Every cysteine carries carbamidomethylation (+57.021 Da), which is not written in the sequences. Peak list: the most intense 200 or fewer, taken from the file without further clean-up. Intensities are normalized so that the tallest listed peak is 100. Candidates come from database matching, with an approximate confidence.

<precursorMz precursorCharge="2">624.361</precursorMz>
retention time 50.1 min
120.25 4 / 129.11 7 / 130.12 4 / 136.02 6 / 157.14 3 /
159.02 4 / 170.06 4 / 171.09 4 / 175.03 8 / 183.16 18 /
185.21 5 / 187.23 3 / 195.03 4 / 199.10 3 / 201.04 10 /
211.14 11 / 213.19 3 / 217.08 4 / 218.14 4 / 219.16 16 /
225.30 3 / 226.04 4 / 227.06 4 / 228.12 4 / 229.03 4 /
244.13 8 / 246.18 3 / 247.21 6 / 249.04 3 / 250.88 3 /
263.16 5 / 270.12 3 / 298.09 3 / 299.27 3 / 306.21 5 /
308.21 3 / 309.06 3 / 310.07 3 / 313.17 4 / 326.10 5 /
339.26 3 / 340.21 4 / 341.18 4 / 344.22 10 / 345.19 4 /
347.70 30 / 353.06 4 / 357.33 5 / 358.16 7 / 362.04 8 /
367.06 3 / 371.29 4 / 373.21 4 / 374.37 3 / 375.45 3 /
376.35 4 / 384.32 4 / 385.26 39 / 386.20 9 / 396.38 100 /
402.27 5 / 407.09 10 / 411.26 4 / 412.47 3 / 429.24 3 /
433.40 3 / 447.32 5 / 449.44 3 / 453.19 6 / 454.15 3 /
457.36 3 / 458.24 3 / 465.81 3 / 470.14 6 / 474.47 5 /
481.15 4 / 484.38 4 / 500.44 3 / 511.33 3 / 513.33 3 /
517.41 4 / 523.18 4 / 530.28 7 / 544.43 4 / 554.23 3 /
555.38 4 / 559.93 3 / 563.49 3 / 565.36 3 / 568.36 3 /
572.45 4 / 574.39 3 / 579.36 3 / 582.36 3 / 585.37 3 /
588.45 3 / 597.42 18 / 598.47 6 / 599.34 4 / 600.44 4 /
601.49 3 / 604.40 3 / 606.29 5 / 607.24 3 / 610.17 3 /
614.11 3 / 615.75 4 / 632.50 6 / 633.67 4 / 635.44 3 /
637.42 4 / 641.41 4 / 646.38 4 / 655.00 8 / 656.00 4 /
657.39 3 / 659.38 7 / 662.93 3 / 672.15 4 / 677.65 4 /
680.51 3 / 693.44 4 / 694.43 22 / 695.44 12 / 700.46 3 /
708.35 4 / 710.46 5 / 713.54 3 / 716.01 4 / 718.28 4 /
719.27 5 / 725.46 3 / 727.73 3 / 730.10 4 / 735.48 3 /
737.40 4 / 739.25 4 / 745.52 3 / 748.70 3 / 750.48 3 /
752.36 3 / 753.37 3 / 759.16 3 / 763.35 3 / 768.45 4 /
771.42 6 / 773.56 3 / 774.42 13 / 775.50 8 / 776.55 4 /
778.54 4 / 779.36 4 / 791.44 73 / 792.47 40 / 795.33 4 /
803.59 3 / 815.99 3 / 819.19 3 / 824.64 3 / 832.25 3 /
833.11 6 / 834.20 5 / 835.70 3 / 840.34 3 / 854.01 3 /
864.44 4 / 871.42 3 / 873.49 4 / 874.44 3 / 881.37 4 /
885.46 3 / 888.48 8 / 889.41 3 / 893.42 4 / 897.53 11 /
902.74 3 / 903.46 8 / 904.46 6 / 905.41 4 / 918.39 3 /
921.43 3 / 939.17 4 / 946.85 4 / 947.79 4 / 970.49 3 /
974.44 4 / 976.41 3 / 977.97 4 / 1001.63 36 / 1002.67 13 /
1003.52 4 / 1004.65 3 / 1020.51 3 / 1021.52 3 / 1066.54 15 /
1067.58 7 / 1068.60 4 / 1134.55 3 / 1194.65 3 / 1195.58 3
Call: FVPLPPPDPLR
Chance of being right: 0.99
Mods: none | Theoretical neutral mass: 1246.7074 Da | Intensity explained: 38% | Bond coverage: 7 of 10 | Order not fixed by the main ion series: F1-V2, P7-D8, P9-L10
Fragment ions: 175.03 [y_1] | 219.16 [a_2] | 247.21 [b_2] | 344.22 [b_3] | 347.70 [y_6^2+] | 385.26 [y_3] | 386.20 [y_3 isotope] | 396.38 [y_7^2+] | 457.36 [b_4] | 579.36 [y_5-H2O] | 597.42 [y_5] | 598.47 [y_5 isotope] | 694.43 [y_6] | 695.44 [y_6 isotope] | 774.42 [y_7-NH3] | 775.50 [y_7-NH3 isotope] | 791.44 [y_7] | 792.47 [y_7 isotope] | 1001.63 [y_9] | 1002.67 [y_9 isotope]

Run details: The sample material stems from Arabidopsis thaliana. Protease used: trypsin. What were the spectra measured on? Orbitrap Fusion. Fragment masses are of low resolution, good to about 0.5 m/z.